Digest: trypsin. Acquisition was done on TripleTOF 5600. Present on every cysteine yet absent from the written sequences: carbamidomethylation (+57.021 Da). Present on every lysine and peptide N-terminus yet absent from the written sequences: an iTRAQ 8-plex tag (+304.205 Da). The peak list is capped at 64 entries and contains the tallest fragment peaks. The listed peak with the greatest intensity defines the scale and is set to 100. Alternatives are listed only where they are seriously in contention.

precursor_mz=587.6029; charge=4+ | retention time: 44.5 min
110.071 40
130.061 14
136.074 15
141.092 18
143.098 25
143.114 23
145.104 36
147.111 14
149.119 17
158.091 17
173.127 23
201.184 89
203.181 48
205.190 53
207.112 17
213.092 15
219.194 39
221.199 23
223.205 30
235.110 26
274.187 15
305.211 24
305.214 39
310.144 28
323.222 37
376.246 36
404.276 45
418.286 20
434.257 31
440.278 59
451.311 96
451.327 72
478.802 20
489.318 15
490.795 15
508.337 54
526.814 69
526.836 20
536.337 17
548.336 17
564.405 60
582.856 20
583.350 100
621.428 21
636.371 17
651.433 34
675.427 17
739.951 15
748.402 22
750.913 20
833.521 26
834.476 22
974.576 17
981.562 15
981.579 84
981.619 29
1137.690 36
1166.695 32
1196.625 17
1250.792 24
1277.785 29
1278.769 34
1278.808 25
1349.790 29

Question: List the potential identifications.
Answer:
  EKDALLAEAFSLK	99%

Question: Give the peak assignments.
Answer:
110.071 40 unknown
130.061 14 unknown
136.074 15 unknown
141.092 18 unknown
143.098 25 unknown
143.114 23 unknown
145.104 36 unknown
147.111 14 unknown
149.119 17 unknown
158.091 17 unknown
173.127 23 unknown
201.184 89 unknown
203.181 48 unknown
205.190 53 unknown
207.112 17 unknown
213.092 15 unknown
219.194 39 unknown
221.199 23 unknown
223.205 30 unknown
235.110 26 unknown
274.187 15 y2-NH3(2+)
305.211 24 unknown
305.214 39 intact tag
310.144 28 unknown
323.222 37 unknown
376.246 36 unknown
404.276 45 unknown
418.286 20 unknown
434.257 31 b1
440.278 59 unknown
451.311 96 y1
451.327 72 unknown
478.802 20 unknown
489.318 15 unknown
490.795 15 y6-H2O(2+)
508.337 54 unknown
526.814 69 b4(2+)
526.836 20 unknown
536.337 17 unknown
548.336 17 unknown
564.405 60 y2
582.856 20 y8-H2O(2+)
583.350 100 b5(2+)
621.428 21 unknown
636.371 17 unknown
651.433 34 y3
675.427 17 b7(2+)
739.951 15 b8(2+)
748.402 22 unknown
750.913 20 unknown
833.521 26 unknown
834.476 22 unknown
974.576 17 unknown
981.562 15 y6-NH3
981.579 84 b3
981.619 29 unknown
1137.690 36 unknown
1166.695 32 unknown
1196.625 17 unknown
1250.792 24 a6
1277.785 29 y9-H2O
1278.769 34 b6
1278.808 25 unknown
1349.790 29 y10-NH3

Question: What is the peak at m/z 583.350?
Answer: The m/z 583.350 peak is b5(2+), meaning the first 5 residues (EKDAL), charge 2+.

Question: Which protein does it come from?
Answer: Myosin XVIIIA (MYO18A, A0ABI8AK07), residues 1443 to 1455.